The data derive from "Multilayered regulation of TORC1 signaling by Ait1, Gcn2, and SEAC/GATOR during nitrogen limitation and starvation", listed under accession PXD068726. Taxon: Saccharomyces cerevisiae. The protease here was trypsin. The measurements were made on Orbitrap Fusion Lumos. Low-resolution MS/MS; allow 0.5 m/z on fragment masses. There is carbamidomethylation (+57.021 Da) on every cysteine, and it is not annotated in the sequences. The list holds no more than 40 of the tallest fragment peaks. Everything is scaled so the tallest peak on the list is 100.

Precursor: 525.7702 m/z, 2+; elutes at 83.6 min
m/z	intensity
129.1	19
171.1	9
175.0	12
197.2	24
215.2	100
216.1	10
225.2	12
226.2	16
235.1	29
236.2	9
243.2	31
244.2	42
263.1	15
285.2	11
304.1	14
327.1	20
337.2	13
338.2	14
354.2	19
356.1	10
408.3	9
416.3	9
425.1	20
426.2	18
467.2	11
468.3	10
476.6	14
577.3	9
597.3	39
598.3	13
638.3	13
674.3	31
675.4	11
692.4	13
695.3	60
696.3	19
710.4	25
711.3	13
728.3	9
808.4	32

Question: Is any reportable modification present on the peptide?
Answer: Affirmative: phosphorylation on T7.

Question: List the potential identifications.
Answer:
- EIIGNVT(+79.97)PK | very strong, 99%

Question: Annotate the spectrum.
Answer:
y2	244.2
y3	425.1
y5	638.3
y6	695.3
y7	808.4
b2	243.2
y1-H2O	129.1
y2-H2O	226.2
y3-H3PO4	327.1
y6-H3PO4	597.3
y7-H3PO4	710.4
b2-H2O	225.2
b3-H2O	338.2
a2	215.2
y6-H3PO4 M+1	598.3
y6 M+1	696.3
y7-H3PO4 M+1	711.3